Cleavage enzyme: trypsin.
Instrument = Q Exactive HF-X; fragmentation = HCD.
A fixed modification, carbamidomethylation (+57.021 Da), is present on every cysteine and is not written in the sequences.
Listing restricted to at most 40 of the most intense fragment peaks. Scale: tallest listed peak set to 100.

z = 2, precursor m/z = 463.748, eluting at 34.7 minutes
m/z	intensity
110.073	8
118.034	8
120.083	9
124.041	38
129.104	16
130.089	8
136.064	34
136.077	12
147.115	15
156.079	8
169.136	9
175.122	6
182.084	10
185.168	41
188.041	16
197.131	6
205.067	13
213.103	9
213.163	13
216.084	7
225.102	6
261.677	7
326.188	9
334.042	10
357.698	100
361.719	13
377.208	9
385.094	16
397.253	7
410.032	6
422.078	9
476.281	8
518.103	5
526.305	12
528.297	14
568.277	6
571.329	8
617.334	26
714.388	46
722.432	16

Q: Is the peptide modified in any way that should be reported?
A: Yes, it carries oxidation on M2.

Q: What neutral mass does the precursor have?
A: 925.481 Da, from (m/z − 1.00728) × 2.

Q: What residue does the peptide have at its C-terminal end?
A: Histidine, symbol H.

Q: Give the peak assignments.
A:
156.079: y1 +H
213.103: y2 +G
326.188: y3 +I
526.305: y5 +TV
722.432: y7 +PV
361.719: y7(2+)
205.067: b2 +GM[Oxidation]
714.388: b7
397.253: int PVTV
110.073: Imm-H

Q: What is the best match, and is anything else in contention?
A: GM[Oxidation]PVTVIGH - 99%

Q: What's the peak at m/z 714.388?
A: m/z 714.388 = b7; the first 7 residues (GMPVTVI), charge 1+.